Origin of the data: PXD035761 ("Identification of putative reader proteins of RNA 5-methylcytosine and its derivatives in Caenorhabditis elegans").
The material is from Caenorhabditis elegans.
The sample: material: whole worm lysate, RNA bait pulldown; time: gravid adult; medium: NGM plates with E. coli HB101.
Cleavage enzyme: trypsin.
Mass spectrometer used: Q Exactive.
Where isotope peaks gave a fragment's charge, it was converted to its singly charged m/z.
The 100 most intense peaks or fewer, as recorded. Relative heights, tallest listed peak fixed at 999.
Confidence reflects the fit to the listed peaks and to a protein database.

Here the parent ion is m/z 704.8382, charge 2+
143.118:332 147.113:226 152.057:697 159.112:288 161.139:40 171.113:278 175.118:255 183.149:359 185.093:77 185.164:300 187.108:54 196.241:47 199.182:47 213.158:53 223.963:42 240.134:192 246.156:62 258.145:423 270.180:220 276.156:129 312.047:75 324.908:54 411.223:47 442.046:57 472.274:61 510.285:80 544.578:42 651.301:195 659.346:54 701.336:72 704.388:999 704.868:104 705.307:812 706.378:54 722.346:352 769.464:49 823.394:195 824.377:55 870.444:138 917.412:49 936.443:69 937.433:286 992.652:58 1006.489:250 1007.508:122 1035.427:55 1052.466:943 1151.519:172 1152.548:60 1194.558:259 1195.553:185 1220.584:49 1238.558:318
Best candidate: GLSVDNTAFEEAR
Probability correct: 0.99
Modifications: none | Molecular formula: C59H93N17O23 | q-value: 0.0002 | Observed mass: 1407.662 Da
What each peak is: 143.118 a2 | 159.112 int. SV-CO | 171.113 b2 | 175.118 y1 | 187.108 int. SV | 240.134 b3-H2O | 246.156 y2 | 258.145 b3 | 651.301 y5 | 722.346 y6 | 823.394 y7 | 937.433 y8 | 1035.427 y9-NH3 | 1052.466 y9 | 1151.519 y10 | 1238.558 y11